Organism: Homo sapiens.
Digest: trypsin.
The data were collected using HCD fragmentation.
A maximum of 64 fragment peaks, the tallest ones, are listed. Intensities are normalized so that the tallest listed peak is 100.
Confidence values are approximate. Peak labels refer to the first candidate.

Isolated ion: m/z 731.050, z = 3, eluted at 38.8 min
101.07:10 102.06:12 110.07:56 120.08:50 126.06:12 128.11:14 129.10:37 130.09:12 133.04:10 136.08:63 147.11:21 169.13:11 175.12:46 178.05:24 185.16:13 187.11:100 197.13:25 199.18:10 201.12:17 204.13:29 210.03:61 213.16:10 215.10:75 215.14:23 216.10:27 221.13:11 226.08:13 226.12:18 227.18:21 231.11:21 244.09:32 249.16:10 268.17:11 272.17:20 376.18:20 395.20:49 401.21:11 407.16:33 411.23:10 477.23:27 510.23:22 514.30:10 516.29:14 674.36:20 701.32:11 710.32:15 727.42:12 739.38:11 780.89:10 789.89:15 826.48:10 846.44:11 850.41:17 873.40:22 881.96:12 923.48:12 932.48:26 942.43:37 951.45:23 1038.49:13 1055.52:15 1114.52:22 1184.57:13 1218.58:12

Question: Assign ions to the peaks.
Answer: 147.11 y1 +K, 204.13 y2 +G, 376.18 y4 +GD, 477.23 y5 +T, 701.32 y7 +SH, 1184.57 y11, 739.38 y13^2+ +HR, 789.89 y14^2+ +T, 846.44 y15^2+ +L, 881.96 y16^2+ +A, 932.48 y17^2+ +T, 215.10 b2 +DV, 129.10 y1-H2O, 130.09 y1-NH3, 780.89 y14-H2O^2+, 923.48 y17-H2O^2+, 411.23 b4-H2O, 187.11 a2, 110.07 immonium H

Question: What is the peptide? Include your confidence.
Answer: DVITALTHRPWSLSHTGDGK (confidence 0.99)